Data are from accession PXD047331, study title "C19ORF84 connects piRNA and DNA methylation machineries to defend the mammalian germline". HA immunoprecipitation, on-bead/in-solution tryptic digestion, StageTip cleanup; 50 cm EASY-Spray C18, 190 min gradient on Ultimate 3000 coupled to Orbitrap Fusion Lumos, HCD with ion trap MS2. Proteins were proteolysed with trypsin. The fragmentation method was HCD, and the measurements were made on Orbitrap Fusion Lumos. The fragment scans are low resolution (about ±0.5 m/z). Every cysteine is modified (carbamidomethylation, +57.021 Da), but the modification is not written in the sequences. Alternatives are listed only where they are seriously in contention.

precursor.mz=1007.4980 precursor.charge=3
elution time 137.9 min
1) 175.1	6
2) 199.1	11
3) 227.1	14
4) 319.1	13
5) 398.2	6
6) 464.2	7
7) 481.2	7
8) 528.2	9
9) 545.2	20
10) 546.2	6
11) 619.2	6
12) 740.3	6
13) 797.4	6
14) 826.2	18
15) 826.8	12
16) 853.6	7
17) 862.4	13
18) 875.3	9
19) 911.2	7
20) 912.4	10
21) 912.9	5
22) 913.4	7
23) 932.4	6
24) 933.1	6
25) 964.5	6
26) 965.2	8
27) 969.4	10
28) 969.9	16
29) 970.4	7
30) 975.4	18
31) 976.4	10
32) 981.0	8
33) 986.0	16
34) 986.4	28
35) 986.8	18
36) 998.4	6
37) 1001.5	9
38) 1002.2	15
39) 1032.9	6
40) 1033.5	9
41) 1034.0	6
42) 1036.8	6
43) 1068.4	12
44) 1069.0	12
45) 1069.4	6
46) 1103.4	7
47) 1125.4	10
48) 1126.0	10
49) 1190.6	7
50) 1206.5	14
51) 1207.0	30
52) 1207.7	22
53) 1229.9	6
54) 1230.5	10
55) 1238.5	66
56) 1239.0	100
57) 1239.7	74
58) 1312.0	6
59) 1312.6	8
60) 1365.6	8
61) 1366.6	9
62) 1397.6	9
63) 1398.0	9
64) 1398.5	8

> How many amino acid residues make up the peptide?
Residue count: 26.

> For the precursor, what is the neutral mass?
Neutral mass = 3 × (m/z − 1.00728) = 3019.472 Da.

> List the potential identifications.
LLGNM(ox)PENAQIDDDLFDKINEAM(ox)LIR
Assignment confidence: 0.99

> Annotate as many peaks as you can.
y1 = 175.1 | y5 = 619.2 | y7 = 862.4 | y8 = 975.4 | y9 = 1103.4 | y11 = 1365.6 | y13 2+ = 797.4 | y15 2+ = 912.4 | y16 2+ = 969.4 | y17 2+ = 1033.5 | y18 2+ = 1068.4 | y19 2+ = 1125.4 | y21 2+ = 1239.0 | y21 3+ = 826.2 | y22 2+ = 1312.0 | y22 3+ = 875.3 | y24 2+ = 1398.0 | y25 3+ = 969.9 | b2 = 227.1 | b4 = 398.2 | b5 = 545.2 | b12 = 1312.6 | b5-NH3 = 528.2 | a2 = 199.1 | precursor-H2O 3+ = 1001.5 | b5 iso1 = 546.2 | y8 iso1 = 976.4

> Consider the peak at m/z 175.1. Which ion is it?
The peak at m/z 175.1 is y1: the last residue (R), charge 1+.

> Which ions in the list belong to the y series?
y1, y5, y7, y8, y9, y11, y13, y15, y16, y17, y18, y19, y21, y22, y24 and y25.

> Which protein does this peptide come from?
Non-SMC condensin I complex, subunit G (Ncapg, E9PWG6), residues 125 to 150.